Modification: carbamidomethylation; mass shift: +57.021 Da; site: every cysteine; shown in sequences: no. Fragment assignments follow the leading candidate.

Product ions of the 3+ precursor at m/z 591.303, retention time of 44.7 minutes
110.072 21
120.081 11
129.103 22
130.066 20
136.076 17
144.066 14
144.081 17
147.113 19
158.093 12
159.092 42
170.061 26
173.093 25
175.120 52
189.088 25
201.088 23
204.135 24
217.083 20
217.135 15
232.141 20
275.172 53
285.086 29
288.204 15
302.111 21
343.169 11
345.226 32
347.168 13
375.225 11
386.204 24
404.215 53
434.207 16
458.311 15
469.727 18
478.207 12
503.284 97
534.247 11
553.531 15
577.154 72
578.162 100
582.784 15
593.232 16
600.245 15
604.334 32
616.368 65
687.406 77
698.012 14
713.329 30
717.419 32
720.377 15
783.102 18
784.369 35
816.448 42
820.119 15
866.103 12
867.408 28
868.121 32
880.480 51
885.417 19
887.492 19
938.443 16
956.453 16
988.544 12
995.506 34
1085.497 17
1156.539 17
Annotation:
110.072 H immonium
129.103 y1-18
147.113 y1
173.093 int(AT)
189.088 a2
201.088 int(AE)
204.135 y2
217.083 b2
275.172 y3
386.204 y4-18
404.215 y4
434.207 b8-18^2
469.727 b9-18^2
503.284 y5
534.247 b10-18^2
600.245 b5
616.368 y6
687.406 y7
713.329 b6
784.369 b7
816.448 y8
867.408 b8-18
885.417 b8
887.492 y9
938.443 b9-18
956.453 b9
1085.497 b10
1156.539 b11
Candidate sequences: {"DTVM[Oxidation]HLATAEALVEAGK": "99%"}
Calculated monoisotopic mass: 1770.8822 Da
Intensity explained: 49%
Bonds covered: 13 of 16
Protein match: ADP-ribosylhydrolase ARH1 (ADPRH, P54922)
Location: 56-72
Observed mass: 1770.887 Da
Order taken from the database: D1-T2, V3-H5

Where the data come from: The sample analysed here came from Homo sapiens. Dissociation method: HCD.